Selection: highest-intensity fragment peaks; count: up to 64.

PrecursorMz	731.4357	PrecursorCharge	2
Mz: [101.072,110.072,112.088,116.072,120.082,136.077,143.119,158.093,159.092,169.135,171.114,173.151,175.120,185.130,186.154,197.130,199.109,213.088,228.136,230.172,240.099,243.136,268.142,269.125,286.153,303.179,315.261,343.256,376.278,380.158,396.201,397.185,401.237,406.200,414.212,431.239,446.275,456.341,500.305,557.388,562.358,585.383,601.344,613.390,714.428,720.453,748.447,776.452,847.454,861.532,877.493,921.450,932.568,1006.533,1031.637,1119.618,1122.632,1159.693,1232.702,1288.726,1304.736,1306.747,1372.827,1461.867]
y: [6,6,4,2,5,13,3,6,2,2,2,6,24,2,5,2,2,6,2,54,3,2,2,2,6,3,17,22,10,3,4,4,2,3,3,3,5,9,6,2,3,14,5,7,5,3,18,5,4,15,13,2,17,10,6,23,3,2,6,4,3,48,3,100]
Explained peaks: 101.072 Q immonium; 112.088 R-NH3 immonium; 136.077 Y immonium; 143.119 int. AV-CO; 158.093 y1-NH3+; 171.114 int. AV; 175.120 y1+; 185.130 int. LA; 228.136 int. VQ; 230.172 cleaved tag; 243.136 int. LE; 286.153 y2-NH3+; 303.179 y2+; 315.261 a1+; 343.256 b1+; 406.200 int. LEY; 414.212 y3-NH3+; 431.239 y3+; 456.341 b2+; 557.388 a3+; 585.383 b3+; 601.344 y5+; 714.428 y6+; 720.453 a4+; 748.447 b4+; 861.532 b5+; 877.493 y7+; 932.568 b6+; 1006.533 y8+; 1031.637 b7+; 1119.618 y9+; 1159.693 b8+; 1461.867 prec+
Sequence: (tmt)-ILEYLAVQQR
How sure: 99%
Modifications: a TMT 6/10/11-plex tag on the N-terminus | Chemical formula: C64[13C]4H113N16[15N]O18 | Calculated monoisotopic mass: 1460.8554 Da | Cleavages seen: 9 of 9 | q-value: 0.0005 | Source protein: Lon protease (lon, Q0KBK2) | Location: 337-346 | Species: Cupriavidus necator

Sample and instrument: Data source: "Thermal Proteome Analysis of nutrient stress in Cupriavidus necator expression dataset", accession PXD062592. Taxon: Cupriavidus necator H16. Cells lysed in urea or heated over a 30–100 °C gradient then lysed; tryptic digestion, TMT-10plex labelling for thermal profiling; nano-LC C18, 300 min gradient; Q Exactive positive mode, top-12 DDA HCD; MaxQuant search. The peptides come from proteins digested with trypsin. Acquisition was done on Q Exactive. Note that fragments of known charge are reported as if singly charged.